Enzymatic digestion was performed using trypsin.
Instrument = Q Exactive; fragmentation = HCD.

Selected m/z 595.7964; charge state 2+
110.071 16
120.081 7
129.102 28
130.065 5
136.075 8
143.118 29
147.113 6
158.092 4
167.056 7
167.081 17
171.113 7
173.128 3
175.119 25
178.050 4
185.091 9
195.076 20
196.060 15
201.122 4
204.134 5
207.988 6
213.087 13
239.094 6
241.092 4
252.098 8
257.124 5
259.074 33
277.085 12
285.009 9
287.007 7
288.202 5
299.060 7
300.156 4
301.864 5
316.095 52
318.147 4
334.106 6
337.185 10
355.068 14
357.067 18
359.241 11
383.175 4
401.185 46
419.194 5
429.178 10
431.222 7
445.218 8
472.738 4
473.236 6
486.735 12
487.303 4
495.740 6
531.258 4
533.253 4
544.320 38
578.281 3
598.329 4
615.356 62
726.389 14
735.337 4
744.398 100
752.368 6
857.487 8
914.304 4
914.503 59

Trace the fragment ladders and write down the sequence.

A neutral mass of 1189.578 Da follows from the precursor at m/z 595.7964 with charge 2+.

In the y series, reading runs from the C-terminus and begins at water plus a proton (19.018):
y1 175.119: +156.101 = R
y2 288.202: +113.083 = L/I
y3 359.241: +71.039 = A
y4 487.303: +128.062 = Q
y5 544.320: +57.017 = G
y6 615.356: +71.036 = A
y7 744.398: +129.042 = E
y8 857.487: +113.089 = L/I
y9 914.503: +57.016 = G
The last y ion falls 276.08 short of MH+, which corresponds to a gap (could be E + M(+15.99), in either order)

b-ion series, N-terminus onward, starting at 1.007 (a proton):
b2 277.085: +276.078 = a gap (could be E + M(+15.99), in either order)
b3 334.106: +57.021 = G

From these steps alone: [gap 276.078]GLEAGQALR. L = Leu or Ile.

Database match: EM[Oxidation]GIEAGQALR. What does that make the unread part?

276.078: EM[Oxidation], 276.078 by calculation
Its calculated mass is 1189.576 Da, and the precursor gives 1189.578.

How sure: 99%
Peak labels: 175.12 = y1 | 288.20 = y2 | 359.24 = y3 | 487.30 = y4 | 544.32 = y5 | 615.36 = y6 | 744.40 = y7 | 857.49 = y8 | 914.50 = y9 | 277.09 = b2 | 334.11 = b3 | 158.09 = y1-NH3 | 598.33 = y6-NH3 | 726.39 = y7-H2O | 213.09 = b2-CH4SO | 259.07 = b2-H2O | 316.10 = b3-H2O | 429.18 = b4-H2O | 143.12 = int. GI-CO | 171.11 = int. GI | 257.12 = int. AGQ | 300.16 = int. GIE | 318.15 = int. M[Oxidation]GI